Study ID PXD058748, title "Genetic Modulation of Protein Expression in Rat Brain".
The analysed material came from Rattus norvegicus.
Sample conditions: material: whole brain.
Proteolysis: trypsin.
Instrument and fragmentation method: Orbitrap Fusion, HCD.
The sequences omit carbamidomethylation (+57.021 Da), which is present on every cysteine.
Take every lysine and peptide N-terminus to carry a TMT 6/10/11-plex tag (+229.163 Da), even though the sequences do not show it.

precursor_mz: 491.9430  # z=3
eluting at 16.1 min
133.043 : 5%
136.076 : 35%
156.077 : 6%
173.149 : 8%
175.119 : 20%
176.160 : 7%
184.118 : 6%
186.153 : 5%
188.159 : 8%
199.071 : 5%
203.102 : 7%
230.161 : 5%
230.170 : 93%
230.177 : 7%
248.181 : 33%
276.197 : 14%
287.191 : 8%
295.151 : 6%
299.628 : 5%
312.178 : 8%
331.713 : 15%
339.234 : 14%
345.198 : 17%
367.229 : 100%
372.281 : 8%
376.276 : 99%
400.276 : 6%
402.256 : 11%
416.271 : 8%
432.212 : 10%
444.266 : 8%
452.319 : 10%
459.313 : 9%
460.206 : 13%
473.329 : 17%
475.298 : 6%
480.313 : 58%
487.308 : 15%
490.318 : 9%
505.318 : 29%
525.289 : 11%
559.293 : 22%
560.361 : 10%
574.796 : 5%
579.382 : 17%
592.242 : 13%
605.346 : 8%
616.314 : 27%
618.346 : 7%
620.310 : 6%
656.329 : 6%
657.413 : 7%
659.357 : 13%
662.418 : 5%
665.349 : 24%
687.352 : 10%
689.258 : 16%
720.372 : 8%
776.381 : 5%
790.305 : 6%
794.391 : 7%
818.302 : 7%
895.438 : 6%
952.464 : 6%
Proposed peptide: HLVTECEK (0.99)
Theoretical neutral mass: 1472.8063 Da; Precursor mass error: +0.6 ppm; Backbone bonds with an ion: 7 of 7; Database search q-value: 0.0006; Stretches of unproven order: none
Fragment matches: 133.043: immonium C(cam); 184.118: b(1)++; 230.170: cleaved tag; 331.713: b(4)-H2O++; 339.234: a(1); 367.229: b(1); 376.276: y(1); 452.319: a(2); 480.313: b(2); 487.308: y(2)-H2O; 505.318: y(2); 579.382: b(3); 662.418: b(4)-H2O; 665.349: y(3); 776.381: y(4)-H2O; 794.391: y(4); 895.438: y(5)